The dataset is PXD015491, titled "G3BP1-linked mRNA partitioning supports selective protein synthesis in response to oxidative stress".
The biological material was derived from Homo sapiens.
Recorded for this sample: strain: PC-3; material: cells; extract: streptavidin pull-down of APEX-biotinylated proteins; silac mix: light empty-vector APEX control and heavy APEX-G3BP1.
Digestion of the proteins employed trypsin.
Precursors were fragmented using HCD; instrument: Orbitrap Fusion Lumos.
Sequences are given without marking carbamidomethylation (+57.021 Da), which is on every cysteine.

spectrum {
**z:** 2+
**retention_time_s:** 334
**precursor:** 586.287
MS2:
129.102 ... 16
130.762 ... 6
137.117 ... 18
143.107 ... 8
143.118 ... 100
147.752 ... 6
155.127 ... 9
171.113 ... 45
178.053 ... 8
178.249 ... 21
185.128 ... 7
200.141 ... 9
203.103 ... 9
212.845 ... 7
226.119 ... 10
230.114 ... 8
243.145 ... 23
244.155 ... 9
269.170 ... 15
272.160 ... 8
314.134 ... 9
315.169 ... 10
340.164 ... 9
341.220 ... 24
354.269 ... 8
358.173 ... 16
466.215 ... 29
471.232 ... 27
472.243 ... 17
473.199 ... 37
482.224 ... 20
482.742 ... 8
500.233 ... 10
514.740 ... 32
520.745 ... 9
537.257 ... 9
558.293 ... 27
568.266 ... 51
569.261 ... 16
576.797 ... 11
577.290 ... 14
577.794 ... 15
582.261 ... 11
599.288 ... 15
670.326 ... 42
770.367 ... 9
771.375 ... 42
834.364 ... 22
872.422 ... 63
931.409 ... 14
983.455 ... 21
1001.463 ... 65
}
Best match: AVETTAQSDNK[Label:13C(6)15N(2)], probability 99%
Molecular formula: C40[13C]6H78N12[15N]2O21
Explained intensity: 47%
Protein: V-type proton ATPase catalytic subunit A (ATP6V1A, P38606)
Location: 554-564
Organism: Homo sapiens
Precursor neutral mass: 1170.559 Da
Fragment annotation: {"y1-H2O": 137.117, "a2": 143.118, "y1": 155.127, "b2": 171.113, "internal TT": 203.103, "y2": 269.170, "a3": 272.160, "y4": 471.232, "y5-NH3": 582.261, "y5": 599.288, "y6": 670.326, "b8-H2O": 770.367, "y7": 771.375, "y8": 872.422, "y9-H2O": 983.455, "y9": 1001.463}